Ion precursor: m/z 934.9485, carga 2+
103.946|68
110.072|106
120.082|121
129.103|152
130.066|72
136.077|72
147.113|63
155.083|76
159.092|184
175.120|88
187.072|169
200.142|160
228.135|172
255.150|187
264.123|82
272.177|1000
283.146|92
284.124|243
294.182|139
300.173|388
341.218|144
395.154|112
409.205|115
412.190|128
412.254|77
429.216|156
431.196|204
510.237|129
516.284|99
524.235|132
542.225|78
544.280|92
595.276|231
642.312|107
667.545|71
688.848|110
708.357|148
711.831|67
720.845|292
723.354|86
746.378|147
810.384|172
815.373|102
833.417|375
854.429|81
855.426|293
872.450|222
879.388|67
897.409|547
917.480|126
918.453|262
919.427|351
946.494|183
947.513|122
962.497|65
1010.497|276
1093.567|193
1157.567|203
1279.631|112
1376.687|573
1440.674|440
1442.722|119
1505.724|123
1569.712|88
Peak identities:
y1	175.120
y4	510.237
y6	723.354
y7	810.384
y8	897.409
y9	1010.497
y10	1157.567
y13	1440.674
y13²⁺	720.845
y14	1569.712
b2	300.173
b3	429.216
y7-CH4SO	746.378
y8-CH4SO	833.417
y9-CH4SO	946.494
y10-CH4SO	1093.567
y12-CH4SO	1279.631
y13-CH4SO	1376.687
y13-CH4SO²⁺	688.848
y14-CH4SO	1505.724
a2	272.177
internal EPG	284.124
internal PGEF	431.196
internal PGEFL	544.280
Imm-F	120.082
Imm-W	159.092
Assignment: WIEPGEFLSSNVTSM(ox)R
How sure: secure, 99%
Modified residues: oxidation on M15
Mass error: +2.7 ppm
Explained intensity: 57%
Source protein: Large ribosomal subunit protein mL38 (MRPL35, Q06678)
Protein positions: 191-206
Observed mass: 1867.882 Da

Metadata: In terms of species, the sample is from Saccharomyces cerevisiae. Conditions of this sample: material: mitochondria; genotype: wild type; method: Orbitrap Exploris 480, DDA positive mode. Cleaved with trypsin. The method of fragmentation was HCD.